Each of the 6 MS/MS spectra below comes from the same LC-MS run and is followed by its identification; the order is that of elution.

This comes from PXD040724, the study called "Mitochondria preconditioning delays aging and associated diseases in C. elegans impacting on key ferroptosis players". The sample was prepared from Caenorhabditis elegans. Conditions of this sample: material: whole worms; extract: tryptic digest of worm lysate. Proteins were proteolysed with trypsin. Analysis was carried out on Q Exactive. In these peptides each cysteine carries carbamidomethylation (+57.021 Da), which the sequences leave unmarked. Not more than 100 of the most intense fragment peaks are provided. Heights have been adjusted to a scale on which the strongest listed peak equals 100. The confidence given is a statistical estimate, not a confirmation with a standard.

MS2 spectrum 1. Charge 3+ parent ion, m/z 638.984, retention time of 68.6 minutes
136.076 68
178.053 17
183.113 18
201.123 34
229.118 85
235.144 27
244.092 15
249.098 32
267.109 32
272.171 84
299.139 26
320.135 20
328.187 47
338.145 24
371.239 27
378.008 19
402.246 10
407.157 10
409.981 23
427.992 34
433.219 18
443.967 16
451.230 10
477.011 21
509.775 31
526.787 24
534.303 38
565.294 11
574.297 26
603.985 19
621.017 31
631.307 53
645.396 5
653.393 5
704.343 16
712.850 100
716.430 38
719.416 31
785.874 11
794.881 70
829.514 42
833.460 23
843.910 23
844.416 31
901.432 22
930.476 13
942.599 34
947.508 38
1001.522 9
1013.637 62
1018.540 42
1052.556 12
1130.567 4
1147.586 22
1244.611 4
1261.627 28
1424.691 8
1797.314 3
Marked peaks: 272.171 y2 +PR, 371.239 y3 +V, 534.303 y4 +Y, 719.416 y6 +GK, 833.460 y7 +N, 947.508 y8 +N, 1018.540 y9 +A, 509.775 y9++, 1147.586 y10 +E, 574.297 y10++, 1261.627 y11 +N, 1424.691 y12 +Y, 712.850 y12++, 843.910 y14++ +VY, 901.432 y15++ +D, 229.118 b2 +ID, 328.187 b3 +V, 930.476 y8-NH3, 1001.522 y9-NH3, 1130.567 y10-NH3, 565.294 y10-H2O++, 1244.611 y11-NH3, 785.874 y13-NH3++, 201.123 a2, 244.092 int NE, 407.157 int YNE, 136.076 immonium Y, 844.416 y14++ isotope
Peptide call: IDVYYNEANNGKYVPR
Match confidence: secure
Intensity explained: 54%

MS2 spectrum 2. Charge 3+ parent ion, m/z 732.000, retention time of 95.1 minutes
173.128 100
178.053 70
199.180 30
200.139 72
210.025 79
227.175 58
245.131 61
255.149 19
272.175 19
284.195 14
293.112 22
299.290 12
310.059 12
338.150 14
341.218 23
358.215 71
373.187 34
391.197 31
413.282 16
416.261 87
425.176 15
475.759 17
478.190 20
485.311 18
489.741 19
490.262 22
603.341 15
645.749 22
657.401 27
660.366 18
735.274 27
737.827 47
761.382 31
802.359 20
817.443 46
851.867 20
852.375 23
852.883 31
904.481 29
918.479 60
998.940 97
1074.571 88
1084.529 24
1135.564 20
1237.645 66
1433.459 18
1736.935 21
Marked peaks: 416.261 y4, 657.401 y6 +QI, 918.479 y8 +TC, 478.190 b4, 735.274 b6 +PC
Peptide call: YAQDPCPEVSETCQIALGR
Match confidence: probable
Intensity explained: 13%; From protein: Deoxyhypusine hydroxylase (dohh-1, Q17949); Species: Caenorhabditis elegans

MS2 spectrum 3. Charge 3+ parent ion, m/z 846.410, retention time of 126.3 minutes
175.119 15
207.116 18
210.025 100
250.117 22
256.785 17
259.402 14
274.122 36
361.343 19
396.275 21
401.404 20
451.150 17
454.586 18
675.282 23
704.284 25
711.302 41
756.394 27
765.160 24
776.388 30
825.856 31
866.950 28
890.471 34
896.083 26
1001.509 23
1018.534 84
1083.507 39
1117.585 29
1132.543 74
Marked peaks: 175.119 y1 +R, 890.471 y7, 1018.534 y8 +Q, 1132.543 y19++, 274.122 b2 +IC, 675.282 b11++, 1001.509 y8-NH3
Peptide call: ICVDGEHSHWQAVQSLSEWLR
Match confidence: probable
Intensity explained: 34%; From protein: Multifunctional protein pyr-1 (pyr-1, Q18990); Species: Caenorhabditis elegans

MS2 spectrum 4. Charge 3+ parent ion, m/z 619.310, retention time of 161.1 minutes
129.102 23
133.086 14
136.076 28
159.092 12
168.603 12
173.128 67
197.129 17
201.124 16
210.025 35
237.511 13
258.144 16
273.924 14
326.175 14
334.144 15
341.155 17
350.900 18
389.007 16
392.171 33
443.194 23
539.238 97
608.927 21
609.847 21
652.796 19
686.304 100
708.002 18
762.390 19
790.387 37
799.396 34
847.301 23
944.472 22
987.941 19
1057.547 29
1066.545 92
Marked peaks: 392.171 y3 +GCR, 539.238 y4 +F, 686.304 y5 +F, 799.396 y6 +L, 1066.545 y9 +PGI, 201.124 b2 +SL, 790.387 b7, 944.472 b9 +PG, 1057.547 b10 +I, 173.128 a2, 762.390 a7
Peptide call: SLFSAHFPGILFFGCR
Match confidence: probable
Intensity explained: 57%; From protein: NADPH-dependent diflavin oxidoreductase 1 (fre-1, M1ZMI3); Species: Caenorhabditis elegans

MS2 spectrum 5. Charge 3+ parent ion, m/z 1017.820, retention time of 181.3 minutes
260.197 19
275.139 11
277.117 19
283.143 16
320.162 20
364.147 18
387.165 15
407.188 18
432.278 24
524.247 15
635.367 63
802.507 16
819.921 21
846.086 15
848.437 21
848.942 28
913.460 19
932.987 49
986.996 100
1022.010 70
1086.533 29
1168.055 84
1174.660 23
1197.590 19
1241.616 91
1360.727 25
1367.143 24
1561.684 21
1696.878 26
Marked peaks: 260.197 y2 +LK, 432.278 y4 +TA, 802.507 y8, 1174.660 y11 +DEK, 819.921 y15++, 848.437 y16++ +G, 1022.010 y19++ +AFE, 1086.533 y20++ +E, 1168.055 y21++ +Y, 1241.616 y22++ +F, 320.162 b3 +TAF, 407.188 b4 +S, 277.117 int FE, 364.147 int YEA, 848.942 y16++ isotope
Peptide call: TAFSYFYEAFEGYDSVDEKVSALTALK
Match confidence: probable
Intensity explained: 54%; From protein: Probable 26S proteasome regulatory subunit rpn-6.1 (rpn-6.1, Q20938); Species: Caenorhabditis elegans

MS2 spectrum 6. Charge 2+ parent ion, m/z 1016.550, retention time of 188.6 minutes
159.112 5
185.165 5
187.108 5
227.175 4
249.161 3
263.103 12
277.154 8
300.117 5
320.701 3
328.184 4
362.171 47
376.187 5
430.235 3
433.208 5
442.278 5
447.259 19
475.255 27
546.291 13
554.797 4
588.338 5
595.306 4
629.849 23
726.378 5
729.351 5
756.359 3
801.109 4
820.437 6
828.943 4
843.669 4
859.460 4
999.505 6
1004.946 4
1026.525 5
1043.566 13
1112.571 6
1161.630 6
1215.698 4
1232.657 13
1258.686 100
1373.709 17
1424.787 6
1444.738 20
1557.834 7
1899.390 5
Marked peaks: 1161.630 y10, 1258.686 y11 +P, 629.849 y11++, 1373.709 y12 +D, 1444.738 y13 +A, 1557.834 y14 +I, 263.103 b2 +FD, 362.171 b3 +V, 475.255 b4 +I, 588.338 b5 +I, 447.259 a4, 227.175 int II, 328.184 int DVI
Peptide call: FDVIIADPPFLAAECLIK
Match confidence: probable
Intensity explained: 64%; From protein: Protein-lysine N-methyltransferase M142.8 (M142.8, Q5WRN3); Species: Caenorhabditis elegans